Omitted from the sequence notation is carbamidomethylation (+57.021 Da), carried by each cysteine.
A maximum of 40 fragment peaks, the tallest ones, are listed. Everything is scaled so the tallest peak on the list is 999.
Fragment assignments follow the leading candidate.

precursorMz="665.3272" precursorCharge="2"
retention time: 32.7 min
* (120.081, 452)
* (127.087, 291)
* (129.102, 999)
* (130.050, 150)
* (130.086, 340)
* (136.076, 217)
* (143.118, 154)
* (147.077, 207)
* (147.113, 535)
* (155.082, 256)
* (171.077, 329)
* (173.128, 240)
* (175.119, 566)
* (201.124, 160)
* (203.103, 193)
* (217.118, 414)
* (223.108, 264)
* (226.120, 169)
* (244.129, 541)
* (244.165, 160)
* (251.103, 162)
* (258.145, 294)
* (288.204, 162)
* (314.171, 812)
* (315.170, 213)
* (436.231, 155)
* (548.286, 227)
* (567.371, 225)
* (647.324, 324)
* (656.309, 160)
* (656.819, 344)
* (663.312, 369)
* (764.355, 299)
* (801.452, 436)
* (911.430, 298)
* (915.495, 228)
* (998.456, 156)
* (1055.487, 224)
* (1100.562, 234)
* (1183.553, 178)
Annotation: [(147.113, "y1 +K"), (548.286, "b4"), (663.312, "b5 +D"), (764.355, "b6 +T"), (911.430, "b7 +F"), (998.456, "b8 +S"), (1055.487, "b9 +G"), (1183.553, "b10 +Q"), (129.102, "y1-H2O"), (130.086, "y1-NH3"), (258.145, "y2-NH3"), (315.170, "y3-NH3"), (656.309, "prec-H2O^2"), (656.819, "prec-NH3^2"), (120.081, "imm F"), (136.076, "imm Y")]
First choice: RIYDDTFSGQK
Certainty: firm, 99%
Other contenders: none
PTMs: none | Calculated monoisotopic mass: 1328.6361 Da | Precursor error: +2.8 ppm | Matched intensity: 44% | Bond coverage: 7 of 10 | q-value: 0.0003 | Order not fixed by the main ion series: R1-D4

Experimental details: The biological material was derived from Sporothrix sp. Protease for the digest: trypsin. Fragmentation was carried out by HCD, with Orbitrap Exploris 480 as the instrument.